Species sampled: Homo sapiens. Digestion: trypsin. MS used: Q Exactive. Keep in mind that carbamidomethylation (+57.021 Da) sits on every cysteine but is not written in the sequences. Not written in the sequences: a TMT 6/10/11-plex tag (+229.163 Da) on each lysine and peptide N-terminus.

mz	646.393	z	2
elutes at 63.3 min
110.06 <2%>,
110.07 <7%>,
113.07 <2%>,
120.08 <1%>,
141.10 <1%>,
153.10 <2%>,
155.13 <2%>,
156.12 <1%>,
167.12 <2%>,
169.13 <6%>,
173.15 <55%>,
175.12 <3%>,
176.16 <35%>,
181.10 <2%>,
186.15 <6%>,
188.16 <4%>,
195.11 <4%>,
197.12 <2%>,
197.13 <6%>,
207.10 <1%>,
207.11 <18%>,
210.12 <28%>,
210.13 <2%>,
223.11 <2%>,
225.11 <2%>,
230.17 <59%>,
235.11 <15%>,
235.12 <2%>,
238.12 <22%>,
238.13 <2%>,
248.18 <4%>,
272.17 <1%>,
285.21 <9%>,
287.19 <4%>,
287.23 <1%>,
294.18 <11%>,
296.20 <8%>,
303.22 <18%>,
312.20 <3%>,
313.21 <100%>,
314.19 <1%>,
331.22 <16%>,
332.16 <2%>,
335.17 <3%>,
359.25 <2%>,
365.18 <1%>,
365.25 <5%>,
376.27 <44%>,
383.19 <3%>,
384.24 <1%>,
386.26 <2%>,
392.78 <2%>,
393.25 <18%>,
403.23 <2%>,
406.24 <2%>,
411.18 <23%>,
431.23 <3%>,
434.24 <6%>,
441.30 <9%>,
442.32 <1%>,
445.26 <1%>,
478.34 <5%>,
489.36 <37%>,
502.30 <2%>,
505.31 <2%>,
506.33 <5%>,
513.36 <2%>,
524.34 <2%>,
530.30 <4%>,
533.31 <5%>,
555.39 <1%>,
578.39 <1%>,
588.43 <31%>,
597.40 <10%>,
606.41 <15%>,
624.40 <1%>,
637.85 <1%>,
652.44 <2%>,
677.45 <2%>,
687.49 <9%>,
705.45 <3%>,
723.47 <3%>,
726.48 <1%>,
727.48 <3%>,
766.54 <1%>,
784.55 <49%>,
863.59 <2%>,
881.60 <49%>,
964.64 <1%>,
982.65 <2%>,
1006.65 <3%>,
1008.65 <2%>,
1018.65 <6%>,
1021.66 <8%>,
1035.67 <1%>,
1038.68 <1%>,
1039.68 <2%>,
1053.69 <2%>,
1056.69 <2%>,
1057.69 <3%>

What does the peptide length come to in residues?
7 amino acid residues.

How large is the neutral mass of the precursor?
1290.771 Da, i.e. (m/z − 1.00728) × 2.

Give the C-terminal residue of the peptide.
K = lysine.

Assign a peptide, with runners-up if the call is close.
1) T(+79.97)PPVVIK	very strong

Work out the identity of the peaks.
- 230.17: cleaved tag
- 784.55: y5
- 881.60: y6
- 376.27: y1
- 489.36: y2
- 588.43: y3
- 411.18: b1
- 393.25: int. PPVV
- 294.18: int. PPV
- 597.40: precursor-H3PO4++
- 687.49: y4
- 441.30: y6++
- 296.20: int. PVV
- 506.33: int. PPVVI
- 383.19: a1
- 705.45: b5-H3PO4
- 359.25: y1-NH3
- 392.78: y5++

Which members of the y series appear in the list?
y1, y2, y3, y4, y5 and y6.

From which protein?
Synapse-associated protein 1 (SYAP1, Q96A49), residues 248 to 254.